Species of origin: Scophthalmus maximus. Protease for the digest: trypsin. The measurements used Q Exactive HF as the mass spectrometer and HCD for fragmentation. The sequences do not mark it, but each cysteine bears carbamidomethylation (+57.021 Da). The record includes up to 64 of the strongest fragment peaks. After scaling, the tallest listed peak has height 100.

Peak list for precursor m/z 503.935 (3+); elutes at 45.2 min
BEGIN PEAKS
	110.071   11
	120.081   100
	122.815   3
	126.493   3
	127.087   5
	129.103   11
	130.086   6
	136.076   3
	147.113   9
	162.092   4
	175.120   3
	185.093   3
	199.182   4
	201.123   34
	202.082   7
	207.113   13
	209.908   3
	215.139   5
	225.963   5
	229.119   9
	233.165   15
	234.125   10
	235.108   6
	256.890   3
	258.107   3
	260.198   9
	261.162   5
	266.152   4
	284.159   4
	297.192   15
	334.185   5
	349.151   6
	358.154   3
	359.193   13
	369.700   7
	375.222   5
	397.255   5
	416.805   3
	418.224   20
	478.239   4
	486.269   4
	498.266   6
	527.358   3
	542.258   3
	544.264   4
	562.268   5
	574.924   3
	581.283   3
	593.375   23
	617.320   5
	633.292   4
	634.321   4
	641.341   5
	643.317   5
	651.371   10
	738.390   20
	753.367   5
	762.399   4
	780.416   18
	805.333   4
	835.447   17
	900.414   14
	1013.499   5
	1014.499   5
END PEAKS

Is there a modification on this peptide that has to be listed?
None.

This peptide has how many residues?
It contains 13 residues.

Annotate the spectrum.
175.120 [y1] | 207.113 [y3²⁺] | 542.258 [y4] | 641.341 [y5] | 738.390 [y6] | 369.700 [y6²⁺] | 835.447 [y7] | 418.224 [y7²⁺] | 185.093 [b2] | 284.159 [b3] | 562.268 [b5] | 266.152 [b3-H2O] | 544.264 [b5-H2O] | 498.266 [prec-NH3³⁺] | 110.071 [immonium H] | 120.081 [immonium F]

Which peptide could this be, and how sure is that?
PSVFMLPPVEHTR
Match probability: 99%

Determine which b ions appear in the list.
b2, b3 and b5.